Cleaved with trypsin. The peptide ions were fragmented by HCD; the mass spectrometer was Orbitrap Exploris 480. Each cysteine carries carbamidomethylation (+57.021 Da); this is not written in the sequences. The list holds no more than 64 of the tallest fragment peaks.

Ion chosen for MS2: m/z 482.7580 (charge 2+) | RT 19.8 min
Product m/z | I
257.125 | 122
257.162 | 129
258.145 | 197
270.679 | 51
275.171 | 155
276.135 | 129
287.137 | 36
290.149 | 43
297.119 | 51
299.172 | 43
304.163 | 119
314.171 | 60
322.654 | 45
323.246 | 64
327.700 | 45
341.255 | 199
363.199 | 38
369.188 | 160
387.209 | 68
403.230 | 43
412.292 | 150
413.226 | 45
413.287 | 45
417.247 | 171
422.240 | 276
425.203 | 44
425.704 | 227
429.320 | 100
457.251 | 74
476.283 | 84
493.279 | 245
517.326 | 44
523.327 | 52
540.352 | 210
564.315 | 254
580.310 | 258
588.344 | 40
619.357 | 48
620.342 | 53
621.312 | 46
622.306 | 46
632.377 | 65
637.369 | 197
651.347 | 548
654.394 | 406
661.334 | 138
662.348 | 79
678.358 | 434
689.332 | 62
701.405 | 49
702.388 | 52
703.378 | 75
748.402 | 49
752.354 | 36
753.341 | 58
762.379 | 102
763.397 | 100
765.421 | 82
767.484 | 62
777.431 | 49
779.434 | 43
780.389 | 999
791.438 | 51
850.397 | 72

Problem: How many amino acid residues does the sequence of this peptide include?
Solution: Residue count: 8.

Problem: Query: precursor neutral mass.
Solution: A neutral mass of 963.501 Da follows from (m/z − 1.00728) × 2.

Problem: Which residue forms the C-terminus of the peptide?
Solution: Arginine, symbol R.

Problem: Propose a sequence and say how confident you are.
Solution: ALEAYIER
Certainty: 0.99

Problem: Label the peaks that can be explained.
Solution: 287.14 y2-NH3 | 304.16 y2 | 314.17 b3 | 417.25 y3 | 580.31 y4 | 651.35 y5 | 762.38 y6-H2O | 780.39 y6

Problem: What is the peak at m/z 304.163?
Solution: m/z: 304.163 | Ion: y2 | Description: the last 2 residues (ER), charge 1+